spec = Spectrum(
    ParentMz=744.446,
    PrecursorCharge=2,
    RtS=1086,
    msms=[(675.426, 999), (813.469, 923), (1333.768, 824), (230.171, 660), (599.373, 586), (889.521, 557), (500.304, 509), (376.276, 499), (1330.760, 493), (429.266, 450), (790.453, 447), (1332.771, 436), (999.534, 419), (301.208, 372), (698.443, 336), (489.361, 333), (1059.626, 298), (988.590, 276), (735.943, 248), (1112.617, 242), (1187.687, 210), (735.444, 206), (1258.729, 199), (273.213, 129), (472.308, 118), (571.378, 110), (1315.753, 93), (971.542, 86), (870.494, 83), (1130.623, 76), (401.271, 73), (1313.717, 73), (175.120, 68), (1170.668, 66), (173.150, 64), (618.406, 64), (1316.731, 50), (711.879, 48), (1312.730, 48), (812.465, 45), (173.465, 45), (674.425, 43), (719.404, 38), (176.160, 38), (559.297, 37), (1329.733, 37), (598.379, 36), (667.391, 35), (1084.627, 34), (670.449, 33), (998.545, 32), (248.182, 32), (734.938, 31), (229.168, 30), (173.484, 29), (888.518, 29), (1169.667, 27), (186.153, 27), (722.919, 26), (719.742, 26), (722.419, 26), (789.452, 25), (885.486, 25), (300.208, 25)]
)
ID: [+229.1629]-AQAVVN[+0.9840]GEIK[+229.1629]
Estimated confidence: 99%
Mods: a TMT 6/10/11-plex tag on the N-terminus, deamidation on N6 and a TMT 6/10/11-plex tag on K10; Formula: C60[13C]8H116N14[15N]2O20; Backbone bonds with an ion: 9 of 9; Protein: Peroxiredoxin (CHLRE_02g114600v5, A8I2V3); Position in protein: 14-23; Taxon: Chlamydomonas reinhardtii; Precursor neutral mass: 1486.877 Da
Annotated peaks: 230.171 cleaved tag; 273.213 a1; 301.208 b1; 376.276 y1; 401.271 a2; 429.266 b2; 472.308 a3; 489.361 y2; 500.304 b3; 571.378 a4; 599.373 b4; 618.406 y3; 670.449 a5; 675.426 y4; 698.443 b5; 735.444 parent-H2O²⁺; 735.943 parent-H2O²⁺ iso1; 790.453 y5; 813.469 b6; 870.494 b7; 889.521 y6; 971.542 a8; 988.590 y7; 999.534 b8; 1059.626 y8; 1084.627 a9; 1112.617 b9; 1169.667 y9-H2O; 1170.668 y9-NH3; 1187.687 y9

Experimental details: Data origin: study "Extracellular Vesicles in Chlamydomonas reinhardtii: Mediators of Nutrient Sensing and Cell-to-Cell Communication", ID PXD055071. The sample originates from Chlamydomonas reinhardtii. Sample details: material: extracellular vesicles from culture medium. Protease: trypsin. Fragmentation: HCD; instrument: Orbitrap Fusion.